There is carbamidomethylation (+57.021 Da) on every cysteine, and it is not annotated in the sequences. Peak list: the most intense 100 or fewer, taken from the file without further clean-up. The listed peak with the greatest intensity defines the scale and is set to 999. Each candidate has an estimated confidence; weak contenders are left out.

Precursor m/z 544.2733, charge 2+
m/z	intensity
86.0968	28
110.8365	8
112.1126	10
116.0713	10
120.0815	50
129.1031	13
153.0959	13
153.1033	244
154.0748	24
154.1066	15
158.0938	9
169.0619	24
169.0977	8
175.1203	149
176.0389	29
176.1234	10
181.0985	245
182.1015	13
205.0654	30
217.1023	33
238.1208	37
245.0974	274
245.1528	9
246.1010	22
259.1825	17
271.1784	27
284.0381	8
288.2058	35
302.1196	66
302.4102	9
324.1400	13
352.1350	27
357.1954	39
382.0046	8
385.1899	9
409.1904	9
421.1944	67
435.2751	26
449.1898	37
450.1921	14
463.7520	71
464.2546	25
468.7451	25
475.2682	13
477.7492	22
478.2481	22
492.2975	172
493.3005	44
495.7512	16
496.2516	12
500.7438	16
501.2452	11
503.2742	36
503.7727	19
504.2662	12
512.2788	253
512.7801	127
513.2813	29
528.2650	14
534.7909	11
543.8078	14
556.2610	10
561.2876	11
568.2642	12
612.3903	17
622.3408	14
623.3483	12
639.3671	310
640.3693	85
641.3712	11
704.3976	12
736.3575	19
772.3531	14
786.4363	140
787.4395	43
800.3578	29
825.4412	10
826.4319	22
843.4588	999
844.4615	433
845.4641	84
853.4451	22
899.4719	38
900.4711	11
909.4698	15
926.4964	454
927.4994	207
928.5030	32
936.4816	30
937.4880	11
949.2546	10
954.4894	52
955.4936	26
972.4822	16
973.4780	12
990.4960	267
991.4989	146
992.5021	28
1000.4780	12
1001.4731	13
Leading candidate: PM(+15.99)GFFGFIR
Probability: 99%
Formula: C53H74N12O11S; Bonds covered: 8 of 8; Measured neutral mass: 1086.532 Da; Stretches of unproven order: none
Assigned peaks: 843.46 is y7, 926.50 is y8-CH4SO, 844.46 is y7 iso1, 639.37 is y5, 245.10 is b2, 990.50 is y8, 512.28 is precursor-CH4SO²⁺, 181.10 is b2-CH4SO, 927.50 is y8-CH4SO iso1, 492.30 is y4, 175.12 is y1, 991.50 is y8 iso1, 786.44 is y6, 512.78 is precursor-CH4SO²⁺ iso1, 640.37 is y5 iso1, 845.46 is y7 iso2, 463.75 is y8-CH4SO²⁺, 421.19 is a4, 302.12 is b3, 120.08 is F immonium, 493.30 is y4 iso1, 787.44 is y6 iso1, 449.19 is b4, 238.12 is b3-CH4SO, 288.21 is y2, 217.10 is a2, 928.50 is y8-CH4SO iso2, 205.07 is internal M(+15.99)G, 513.28 is precursor-CH4SO²⁺ iso2, 800.36 is b7, 86.10 is L/I immonium, 992.50 is y8 iso2, 271.18 is y2-NH3, 352.14 is internal M(+15.99)GF, 435.28 is y3, 464.25 is y8-CH4SO²⁺ iso1, 246.10 is b2 iso1, 826.43 is y7-NH3, 495.75 is y8²⁺, 772.35 is a7, 622.34 is y5-NH3, 450.19 is b4 iso1, 475.27 is y4-NH3, 182.10 is b2-CH4SO iso1, 496.25 is y8²⁺ iso1, 623.35 is y5-NH3 iso1, 641.37 is y5 iso2, 176.12 is y1 iso1, 385.19 is b4-CH4SO, 158.09 is y1-NH3, 409.19 is internal GFFG

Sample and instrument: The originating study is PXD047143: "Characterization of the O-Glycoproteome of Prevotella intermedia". This sample is of Prevotella intermedia ATCC 25611 = DSM 20706 origin. Recorded for this sample: strain: ATCC 25611. Peptides were produced with trypsin as the protease. Run on Orbitrap Fusion Lumos.